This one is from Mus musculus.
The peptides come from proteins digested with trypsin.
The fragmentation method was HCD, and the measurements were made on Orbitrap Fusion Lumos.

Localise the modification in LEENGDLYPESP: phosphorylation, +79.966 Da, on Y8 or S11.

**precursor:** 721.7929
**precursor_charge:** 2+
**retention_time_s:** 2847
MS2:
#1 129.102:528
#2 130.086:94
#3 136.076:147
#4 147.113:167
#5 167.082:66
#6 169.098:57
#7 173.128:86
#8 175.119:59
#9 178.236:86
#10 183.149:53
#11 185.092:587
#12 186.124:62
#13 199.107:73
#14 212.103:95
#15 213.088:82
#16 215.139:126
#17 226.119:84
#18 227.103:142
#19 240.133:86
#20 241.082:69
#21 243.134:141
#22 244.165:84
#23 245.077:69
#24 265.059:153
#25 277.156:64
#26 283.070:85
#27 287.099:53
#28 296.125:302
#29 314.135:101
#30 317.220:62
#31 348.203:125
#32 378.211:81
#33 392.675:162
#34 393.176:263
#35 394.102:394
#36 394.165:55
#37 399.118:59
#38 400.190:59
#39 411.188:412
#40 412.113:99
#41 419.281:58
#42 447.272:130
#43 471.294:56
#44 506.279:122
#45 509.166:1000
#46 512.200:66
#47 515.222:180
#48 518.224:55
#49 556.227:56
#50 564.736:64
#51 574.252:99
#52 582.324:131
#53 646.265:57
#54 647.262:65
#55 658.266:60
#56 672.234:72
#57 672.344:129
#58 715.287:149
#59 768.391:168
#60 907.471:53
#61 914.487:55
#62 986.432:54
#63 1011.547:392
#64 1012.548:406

Supporting ion data: y2 at 283.070, y3 at 412.113 and y4 at 509.166. Fit: S11, not Y8. Site: S11. Peptide: LEENGDLYPES(+79.97)P.

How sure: secure
Peaks accounted for: 136.076 imm(Y), 185.092 y2-H3PO4, 215.139 a2, 243.134 b2, 265.059 y2-H2O, 283.070 y2, 287.099 int(NGD), 314.135 y3-H3PO4, 394.102 y3-H2O, 411.188 y4-H3PO4, 412.113 y3, 509.166 y4, 574.252 y5-H3PO4, 658.266 b6, 672.234 y5